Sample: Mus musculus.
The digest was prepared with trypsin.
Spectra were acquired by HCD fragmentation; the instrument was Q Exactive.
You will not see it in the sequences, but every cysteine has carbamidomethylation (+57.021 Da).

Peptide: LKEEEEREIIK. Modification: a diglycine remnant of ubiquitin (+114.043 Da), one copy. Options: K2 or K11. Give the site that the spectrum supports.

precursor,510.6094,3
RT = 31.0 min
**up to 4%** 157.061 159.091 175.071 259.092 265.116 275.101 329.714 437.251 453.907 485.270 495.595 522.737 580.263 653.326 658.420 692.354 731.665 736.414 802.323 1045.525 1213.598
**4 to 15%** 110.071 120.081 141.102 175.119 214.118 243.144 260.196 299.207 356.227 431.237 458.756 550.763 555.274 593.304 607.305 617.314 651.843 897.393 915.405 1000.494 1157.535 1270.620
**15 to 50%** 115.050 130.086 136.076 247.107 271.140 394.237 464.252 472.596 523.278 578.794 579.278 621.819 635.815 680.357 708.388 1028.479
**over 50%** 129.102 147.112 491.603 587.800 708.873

Result: site K2, LK(+114.04)EEEEREIIK. On the basis of y1 at 147.112, b8 2+ at 579.278 and y9 2+ at 587.800, the site that fits is K2, not K11.

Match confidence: 99%
Peak assignments: 129.102 (y1-H2O); 130.086 (y1-NH3); 147.112 (y1); 259.092 (internal-EE); 260.196 (y2); 329.714 (y5 2+); 356.227 (b2); 394.237 (y6 2+); 458.756 (y7 2+); 485.270 (b3); 523.278 (y8 2+); 578.794 (y9-H2O 2+); 579.278 (b8 2+); 587.800 (y9 2+); 635.815 (b9 2+); 658.420 (y5); 692.354 (b10 2+); 708.873 (y10 2+); 1157.535 (b8); 1270.620 (b9)